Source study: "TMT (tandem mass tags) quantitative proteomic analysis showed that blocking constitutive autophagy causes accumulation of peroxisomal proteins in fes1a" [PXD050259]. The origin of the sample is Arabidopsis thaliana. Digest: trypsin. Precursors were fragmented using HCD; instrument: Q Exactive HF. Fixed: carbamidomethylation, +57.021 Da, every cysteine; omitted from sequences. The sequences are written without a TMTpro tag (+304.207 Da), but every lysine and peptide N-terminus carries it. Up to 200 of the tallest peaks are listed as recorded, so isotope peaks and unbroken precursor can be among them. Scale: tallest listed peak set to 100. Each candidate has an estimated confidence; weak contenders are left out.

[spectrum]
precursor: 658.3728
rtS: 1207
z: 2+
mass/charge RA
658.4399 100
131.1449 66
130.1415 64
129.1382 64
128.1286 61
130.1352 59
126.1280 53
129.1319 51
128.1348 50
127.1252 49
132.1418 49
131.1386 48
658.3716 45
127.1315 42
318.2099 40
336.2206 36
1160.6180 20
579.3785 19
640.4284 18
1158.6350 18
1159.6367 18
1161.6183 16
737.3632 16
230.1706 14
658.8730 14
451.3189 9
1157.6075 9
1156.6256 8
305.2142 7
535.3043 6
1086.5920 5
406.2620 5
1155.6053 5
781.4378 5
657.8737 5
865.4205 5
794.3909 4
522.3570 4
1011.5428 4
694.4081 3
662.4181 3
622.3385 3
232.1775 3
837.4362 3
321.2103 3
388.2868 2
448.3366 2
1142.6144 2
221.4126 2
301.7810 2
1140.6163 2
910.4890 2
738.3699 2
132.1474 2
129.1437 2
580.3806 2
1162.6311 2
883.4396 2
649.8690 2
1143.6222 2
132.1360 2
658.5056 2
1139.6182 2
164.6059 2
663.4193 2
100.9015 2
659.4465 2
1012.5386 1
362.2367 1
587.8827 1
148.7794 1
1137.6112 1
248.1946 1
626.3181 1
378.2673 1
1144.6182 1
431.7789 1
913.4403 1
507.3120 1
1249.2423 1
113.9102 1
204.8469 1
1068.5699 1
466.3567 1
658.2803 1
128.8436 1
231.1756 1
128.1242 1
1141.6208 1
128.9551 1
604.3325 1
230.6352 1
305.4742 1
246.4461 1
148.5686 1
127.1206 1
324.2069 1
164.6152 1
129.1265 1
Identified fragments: 451.3189 y1 +K, 522.3570 y2 +A, 579.3785 y3 +G, 694.4081 y4 +D, 781.4378 y5 +S, 406.2620 b1 +T, 535.3043 b2 +E, 622.3385 b3 +S, 737.3632 b4 +D, 794.3909 b5 +G, 865.4205 b6 +A, 378.2673 a1, 507.3120 a2, 658.3716 precursor^2+, 305.2142 cleaved tag, 126.1280 reporter, 127.1206 reporter, 127.1252 reporter, 127.1315 reporter, 128.1242 reporter, 128.1286 reporter, 128.1348 reporter, 129.1265 reporter, 129.1319 reporter, 129.1382 reporter, 129.1437 reporter, 130.1352 reporter, 130.1415 reporter, 131.1386 reporter, 131.1449 reporter, 132.1360 reporter, 132.1418 reporter, 132.1474 reporter, 580.3806 y3 M+1, 658.8730 precursor^2+ M+1, 738.3699 b4 M+1
Top candidate: TESDGAK
Posterior probability: 99%
Mods: only the fixed ones; Elemental formula: C43[13C]14H96N10[15N]4O20; Calculated mass: 1314.7276 Da; Error: +2.6 ppm; Cleavages seen: 6 of 6; Neutral mass: 1314.731 Da; Stretches of unproven order: none